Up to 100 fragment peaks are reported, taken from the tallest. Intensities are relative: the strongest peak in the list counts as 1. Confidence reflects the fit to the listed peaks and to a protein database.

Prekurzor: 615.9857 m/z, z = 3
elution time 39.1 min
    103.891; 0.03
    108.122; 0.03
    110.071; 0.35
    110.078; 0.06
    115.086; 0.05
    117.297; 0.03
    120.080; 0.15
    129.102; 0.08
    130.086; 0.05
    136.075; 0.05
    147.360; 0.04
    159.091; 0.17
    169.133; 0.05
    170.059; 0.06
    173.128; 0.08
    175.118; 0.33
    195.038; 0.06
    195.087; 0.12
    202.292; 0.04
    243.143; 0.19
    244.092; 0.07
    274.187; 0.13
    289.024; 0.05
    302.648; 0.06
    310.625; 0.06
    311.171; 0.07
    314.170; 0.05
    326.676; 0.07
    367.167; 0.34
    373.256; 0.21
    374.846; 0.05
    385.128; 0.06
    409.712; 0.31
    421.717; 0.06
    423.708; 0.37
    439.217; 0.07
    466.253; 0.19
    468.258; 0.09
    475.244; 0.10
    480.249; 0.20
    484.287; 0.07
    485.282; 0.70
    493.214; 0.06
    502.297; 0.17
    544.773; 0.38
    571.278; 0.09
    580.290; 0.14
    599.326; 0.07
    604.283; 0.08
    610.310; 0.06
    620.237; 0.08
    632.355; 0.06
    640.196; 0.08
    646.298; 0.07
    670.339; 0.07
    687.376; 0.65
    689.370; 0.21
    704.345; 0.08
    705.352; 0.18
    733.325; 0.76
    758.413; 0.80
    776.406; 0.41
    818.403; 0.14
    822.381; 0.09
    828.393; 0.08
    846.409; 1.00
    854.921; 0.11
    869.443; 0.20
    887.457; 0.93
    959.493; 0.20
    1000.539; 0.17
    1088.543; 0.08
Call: ISHHEEIIEAANEVVR (99%)
PTMs: none | Theoretical neutral mass: 1844.9381 Da | Mass error: -1.5 ppm | Intensity explained: 65% | Bonds covered: 11 of 15 | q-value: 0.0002 | Precursor neutral mass: 1844.935 Da | Order not fixed by the main ion series: I1-H4, A11-N12
Fragment matches:
846.409  b7
887.457  y8
758.413  y7
733.325  b6
687.376  y6
544.773  b9 2+
423.708  b7 2+
110.071  H immonium
367.167  b6 2+
175.118  y1
373.256  y3
959.493  b8
869.443  y8-H2O
480.249  b8 2+
243.143  y4-NH3 2+
502.297  y4
1000.539  y9
580.290  b10 2+
274.187  y2
475.244  b4
571.278  b10-H2O 2+
828.393  b7-H2O
1088.543  b9
604.283  b5
173.128  a2
244.092  NE internal
484.287  y4-H2O
302.648  b5 2+
610.310  precursor-NH3 3+
314.170  IEA internal

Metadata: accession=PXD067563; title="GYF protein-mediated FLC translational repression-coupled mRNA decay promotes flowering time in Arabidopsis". Source organism: Arabidopsis thaliana. The sample: material: seedlings; time: 1 week old; genotype: wild type; treatment: GFP-Trap pull-down; extract: GFP-Trap immunoprecipitate, on-bead digest. Proteolytic enzyme: trypsin. Spectra from Orbitrap Eclipse, fragmentation method HCD.